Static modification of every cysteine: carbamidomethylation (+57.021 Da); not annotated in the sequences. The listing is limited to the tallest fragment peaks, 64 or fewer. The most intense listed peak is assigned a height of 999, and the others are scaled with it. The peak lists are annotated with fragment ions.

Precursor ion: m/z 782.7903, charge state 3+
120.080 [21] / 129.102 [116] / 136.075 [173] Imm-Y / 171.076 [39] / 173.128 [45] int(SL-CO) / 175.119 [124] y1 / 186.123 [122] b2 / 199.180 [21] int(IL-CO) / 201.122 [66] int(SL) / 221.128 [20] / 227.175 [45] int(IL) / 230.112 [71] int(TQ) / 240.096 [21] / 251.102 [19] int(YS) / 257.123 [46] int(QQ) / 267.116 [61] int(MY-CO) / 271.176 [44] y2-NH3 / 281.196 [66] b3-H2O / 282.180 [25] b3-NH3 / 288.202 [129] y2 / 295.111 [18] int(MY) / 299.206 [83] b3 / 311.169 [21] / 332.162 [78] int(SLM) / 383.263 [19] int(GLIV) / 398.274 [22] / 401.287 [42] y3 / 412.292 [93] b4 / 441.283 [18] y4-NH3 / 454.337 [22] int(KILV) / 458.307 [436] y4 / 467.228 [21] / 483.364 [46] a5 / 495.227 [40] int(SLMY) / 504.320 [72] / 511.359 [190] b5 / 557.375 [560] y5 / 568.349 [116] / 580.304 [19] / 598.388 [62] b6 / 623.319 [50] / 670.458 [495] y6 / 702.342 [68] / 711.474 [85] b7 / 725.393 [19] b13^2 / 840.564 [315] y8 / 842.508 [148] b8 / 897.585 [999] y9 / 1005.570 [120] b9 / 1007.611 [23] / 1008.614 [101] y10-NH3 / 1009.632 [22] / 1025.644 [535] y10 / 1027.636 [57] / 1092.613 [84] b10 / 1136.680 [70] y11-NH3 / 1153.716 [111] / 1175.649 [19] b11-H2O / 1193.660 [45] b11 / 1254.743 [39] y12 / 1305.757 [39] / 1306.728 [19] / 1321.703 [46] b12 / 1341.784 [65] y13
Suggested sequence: GKILVSLMYSTQQGGLIVGIIR 99%
Molecular formula: C106H184N28O29S; Monoisotopic mass: 2345.3505 Da; Precursor mass error: -0.6 ppm; Intensity explained: 87%; Backbone bonds with an ion: 19 of 21; Species: Homo sapiens; Precursor neutral mass: 2345.349 Da; Order not shown by the fragments: G1-K2, G15-L16

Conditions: Sampled organism(s): Homo sapiens. Cleaved with trypsin. Method used for fragmentation: HCD.